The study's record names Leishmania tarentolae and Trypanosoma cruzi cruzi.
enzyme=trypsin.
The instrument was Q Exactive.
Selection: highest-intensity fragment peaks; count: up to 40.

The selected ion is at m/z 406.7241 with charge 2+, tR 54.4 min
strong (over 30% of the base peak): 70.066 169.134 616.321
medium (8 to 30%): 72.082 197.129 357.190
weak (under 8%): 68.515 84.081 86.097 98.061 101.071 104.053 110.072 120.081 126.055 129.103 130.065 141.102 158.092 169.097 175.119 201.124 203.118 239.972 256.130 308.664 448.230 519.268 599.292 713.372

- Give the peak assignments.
  P immonium at 70.066 | V immonium at 72.082 | int PA-CO at 141.102 | y1-NH3 at 158.092 | int PA at 169.097 | a2 at 169.134 | y1 at 175.119 | b2 at 197.129 | int PAS at 256.130 | y5++ at 308.664 | y6++ at 357.190 | y3 at 448.230 | y4 at 519.268 | y5-NH3 at 599.292 | y5 at 616.321 | y6 at 713.372

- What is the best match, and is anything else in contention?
  VPPASWR
ID confidence: 99%

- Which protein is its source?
  Uncharacterized protein (LtaPh_1612200, A0A640KCQ4, Leishmania tarentolae), residues 485 to 491.

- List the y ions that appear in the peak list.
  y1, y3, y4, y5 and y6.